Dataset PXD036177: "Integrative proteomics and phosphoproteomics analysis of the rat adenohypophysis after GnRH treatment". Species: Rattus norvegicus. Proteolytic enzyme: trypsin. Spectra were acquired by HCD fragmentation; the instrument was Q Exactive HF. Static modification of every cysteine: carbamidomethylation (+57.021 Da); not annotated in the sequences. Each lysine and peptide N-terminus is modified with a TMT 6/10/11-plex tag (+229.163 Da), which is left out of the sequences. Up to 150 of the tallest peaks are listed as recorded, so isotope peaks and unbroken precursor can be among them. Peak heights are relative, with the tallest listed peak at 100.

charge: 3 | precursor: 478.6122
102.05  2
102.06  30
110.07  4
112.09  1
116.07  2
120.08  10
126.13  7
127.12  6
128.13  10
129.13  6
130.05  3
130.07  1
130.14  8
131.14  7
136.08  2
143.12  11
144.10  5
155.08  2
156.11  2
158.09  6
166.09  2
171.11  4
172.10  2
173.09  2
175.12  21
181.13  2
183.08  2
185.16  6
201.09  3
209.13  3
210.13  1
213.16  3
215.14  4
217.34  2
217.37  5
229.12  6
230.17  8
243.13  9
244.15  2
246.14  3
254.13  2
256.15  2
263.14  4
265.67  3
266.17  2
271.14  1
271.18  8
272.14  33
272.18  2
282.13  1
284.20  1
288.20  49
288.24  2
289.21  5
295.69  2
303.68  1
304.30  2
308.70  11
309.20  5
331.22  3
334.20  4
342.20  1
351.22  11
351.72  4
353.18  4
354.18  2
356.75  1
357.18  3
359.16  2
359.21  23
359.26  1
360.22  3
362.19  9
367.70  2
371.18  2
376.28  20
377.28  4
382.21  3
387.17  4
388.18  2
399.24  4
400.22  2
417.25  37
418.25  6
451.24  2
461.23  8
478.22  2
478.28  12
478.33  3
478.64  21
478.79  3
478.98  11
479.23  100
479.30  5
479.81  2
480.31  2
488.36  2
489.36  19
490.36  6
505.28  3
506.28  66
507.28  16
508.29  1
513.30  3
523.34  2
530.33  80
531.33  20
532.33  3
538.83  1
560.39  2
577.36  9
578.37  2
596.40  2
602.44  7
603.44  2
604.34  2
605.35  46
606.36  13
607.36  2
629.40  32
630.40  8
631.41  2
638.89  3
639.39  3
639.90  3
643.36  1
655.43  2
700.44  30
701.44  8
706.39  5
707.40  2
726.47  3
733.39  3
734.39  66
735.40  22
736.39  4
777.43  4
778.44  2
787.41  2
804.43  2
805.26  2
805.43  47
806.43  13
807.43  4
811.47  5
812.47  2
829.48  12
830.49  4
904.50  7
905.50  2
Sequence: EFVEAVLELR (confident, 99%)
Share of listed intensity explained: 67%; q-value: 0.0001; Stretches of unproven order: none
Fragment annotation: y1 = 175.12 | y2 = 288.20 | y3 = 417.25 | y3²⁺ = 209.13 | y4 = 530.33 | y4²⁺ = 265.67 | y5 = 629.40 | y6 = 700.44 | y7 = 829.48 | b1 = 359.21 | b2 = 506.28 | b3 = 605.35 | b4 = 734.39 | b5 = 805.43 | b6 = 904.50 | y1-NH3 = 158.09 | y2-NH3 = 271.18 | y3-H2O = 399.24 | y3-NH3 = 400.22 | y4-NH3 = 513.30 | y7-H2O = 811.47 | b5-H2O = 787.41 | a1 = 331.22 | a3 = 577.36 | a4 = 706.39 | a5 = 777.43 | int(AV-CO) = 143.12 | int(AV) = 171.11 | int(EA-CO) = 173.09 | int(EA-H2O) = 183.08 | int(VL-CO) = 185.16 | int(EA) = 201.09 | int(VL) = 213.16 | int(LE-CO) = 215.14 | int(VE) = 229.12 | int(LE) = 243.13 | int(AVL) = 284.20 | int(VLE) = 342.20 | Imm-E = 102.06 | Imm-R-NH3 = 112.09 | Imm-F = 120.08 | cleaved tag = 230.17 | tag reporter = 126.13 | tag reporter = 127.12 | tag reporter = 128.13 | tag reporter = 129.13 | tag reporter = 130.14 | tag reporter = 131.14 | y4²⁺ 13C = 266.17 | y2-NH3 13C = 272.18 | y2 13C = 289.21 | b1 13C = 360.22 | y3 13C = 418.25 | b2 13C = 507.28 | b2 13C2 = 508.29 | y4 13C = 531.33 | b3 13C = 606.36 | b3 13C2 = 607.36 | y5 13C = 630.40 | y5 13C2 = 631.41 | y6 13C = 701.44 | a4 13C = 707.40 | b4 13C = 735.40 | b4 13C2 = 736.39 | a5 13C = 778.44 | b5 13C = 806.43 | b5 13C2 = 807.43 | y7-H2O 13C = 812.47 | y7 13C = 830.49 | b6 13C = 905.50